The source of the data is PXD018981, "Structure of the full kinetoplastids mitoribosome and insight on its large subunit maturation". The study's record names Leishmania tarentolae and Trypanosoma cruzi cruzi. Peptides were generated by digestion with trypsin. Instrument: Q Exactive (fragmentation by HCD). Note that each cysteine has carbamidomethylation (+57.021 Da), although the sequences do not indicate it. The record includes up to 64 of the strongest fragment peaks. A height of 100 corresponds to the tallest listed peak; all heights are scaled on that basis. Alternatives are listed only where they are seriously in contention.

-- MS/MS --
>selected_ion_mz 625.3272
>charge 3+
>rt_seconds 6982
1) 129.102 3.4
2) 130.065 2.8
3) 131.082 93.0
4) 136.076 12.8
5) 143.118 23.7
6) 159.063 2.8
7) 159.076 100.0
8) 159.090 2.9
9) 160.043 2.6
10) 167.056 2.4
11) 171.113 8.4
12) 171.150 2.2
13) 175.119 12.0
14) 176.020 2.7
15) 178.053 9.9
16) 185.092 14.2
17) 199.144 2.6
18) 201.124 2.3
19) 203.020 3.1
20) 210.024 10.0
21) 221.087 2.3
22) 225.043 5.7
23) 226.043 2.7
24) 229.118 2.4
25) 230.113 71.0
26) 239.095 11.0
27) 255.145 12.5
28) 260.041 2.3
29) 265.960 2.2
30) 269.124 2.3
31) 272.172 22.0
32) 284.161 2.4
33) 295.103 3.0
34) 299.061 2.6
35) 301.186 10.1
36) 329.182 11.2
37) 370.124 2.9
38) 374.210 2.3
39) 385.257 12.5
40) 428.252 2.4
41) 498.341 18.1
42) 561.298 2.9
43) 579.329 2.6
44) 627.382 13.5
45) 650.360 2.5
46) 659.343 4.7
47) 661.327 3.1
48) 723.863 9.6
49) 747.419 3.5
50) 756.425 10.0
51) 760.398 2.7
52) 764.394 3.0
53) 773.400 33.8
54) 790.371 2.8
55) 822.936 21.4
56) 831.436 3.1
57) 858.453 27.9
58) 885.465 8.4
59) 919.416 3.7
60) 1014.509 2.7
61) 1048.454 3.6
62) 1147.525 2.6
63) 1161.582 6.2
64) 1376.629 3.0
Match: SAAVVERFEEEELLPR
Posterior probability: 0.99
PTMs: none
Elemental formula: C82H132N22O28
Theoretical neutral mass: 1872.9581 Da
Precursor error: +0.9 ppm
Cleavages seen: 14 of 15
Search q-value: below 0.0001
Protein match: Uncharacterized protein (LtaPh_1301300, A0A640KC34)
Neutral mass: 1872.960 Da
What each peak is: 159.076 b2, 131.082 a2, 230.113 b3, 773.400 y12 2+, 858.453 y14 2+, 143.118 internal-AV-CO, 272.172 y2, 822.936 y13 2+, 498.341 y4, 627.382 y5, 255.145 y2-NH3, 385.257 y3, 175.119 y1, 329.182 b4, 301.186 a4, 756.425 y6, 723.863 y11 2+, 171.113 internal-AV, 885.465 y7, 1161.582 y9, 659.343 y10 2+, 764.394 y12-H2O 2+, 1376.629 b12, 1014.509 y8, 199.144 internal-VV, 428.252 b5, 229.118 internal-VE, 201.124 internal-VE-CO, 171.150 internal-VV-CO